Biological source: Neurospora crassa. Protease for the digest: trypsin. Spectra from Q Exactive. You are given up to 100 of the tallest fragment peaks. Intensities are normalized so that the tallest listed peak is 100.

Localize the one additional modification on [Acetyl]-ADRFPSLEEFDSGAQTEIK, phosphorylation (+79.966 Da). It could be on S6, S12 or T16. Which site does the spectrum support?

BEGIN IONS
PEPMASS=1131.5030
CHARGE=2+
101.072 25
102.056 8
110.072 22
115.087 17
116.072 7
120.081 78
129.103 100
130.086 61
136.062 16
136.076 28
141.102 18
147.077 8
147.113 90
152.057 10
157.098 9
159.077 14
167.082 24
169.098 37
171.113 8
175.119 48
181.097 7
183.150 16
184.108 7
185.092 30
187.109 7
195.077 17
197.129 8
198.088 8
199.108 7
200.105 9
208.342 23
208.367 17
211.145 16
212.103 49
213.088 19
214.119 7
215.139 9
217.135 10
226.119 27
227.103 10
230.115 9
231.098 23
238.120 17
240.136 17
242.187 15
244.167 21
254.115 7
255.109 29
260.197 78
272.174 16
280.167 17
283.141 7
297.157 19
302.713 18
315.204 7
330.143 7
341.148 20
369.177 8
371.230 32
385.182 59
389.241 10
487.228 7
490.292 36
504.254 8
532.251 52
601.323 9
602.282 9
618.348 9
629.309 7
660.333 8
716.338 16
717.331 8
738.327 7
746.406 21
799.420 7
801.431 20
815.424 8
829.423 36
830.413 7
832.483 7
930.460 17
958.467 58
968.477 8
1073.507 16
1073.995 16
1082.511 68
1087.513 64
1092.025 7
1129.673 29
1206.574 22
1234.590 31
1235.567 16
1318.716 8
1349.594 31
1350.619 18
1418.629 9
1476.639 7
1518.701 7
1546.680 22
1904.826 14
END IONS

Supporting ion data: y4 at 490.292, y5 at 618.348 and y7 at 746.406. Fit: S12, not T16. b7 at 829.423, b8 at 958.467 and b9 at 1087.513 will fit S12 but will not fit S6. Modification site S12, peptide [Acetyl]-ADRFPSLEEFDS[Phospho]GAQTEIK.

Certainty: confident, 99%
Annotated peaks: 147.113 -> y1, 260.197 -> y2, 389.241 -> y3, 490.292 -> y4, 618.348 -> y5, 746.406 -> y7, 1546.680 -> y13, 385.182 -> b3, 532.251 -> b4, 629.309 -> b5, 716.338 -> b6, 829.423 -> b7, 958.467 -> b8, 1087.513 -> b9, 1234.590 -> b10, 1349.594 -> b11, 129.103 -> y1-H2O, 130.086 -> y1-NH3, 242.187 -> y2-H2O, 371.230 -> y3-H2O, 601.323 -> y5-NH3, 815.424 -> y8-H3PO4, 930.460 -> y9-H3PO4, 1206.574 -> y11-H3PO4, 968.477 -> y17-H3PO4(2+), 1418.629 -> b12-H3PO4, 738.327 -> b13-H3PO4(2+), 1904.826 -> b17-H3PO4, 801.431 -> a7, 1082.511 -> precursor-H3PO4(2+), 157.098 -> internal-PS-CO, 167.082 -> internal-PS-H2O, 185.092 -> internal-PS, 200.105 -> internal-AQ, 212.103 -> internal-QT-H2O, 213.088 -> internal-TE-H2O, 230.115 -> internal-QT, 231.098 -> internal-TE, 101.072 -> imm. Q, 102.056 -> imm. E, 120.081 -> imm. F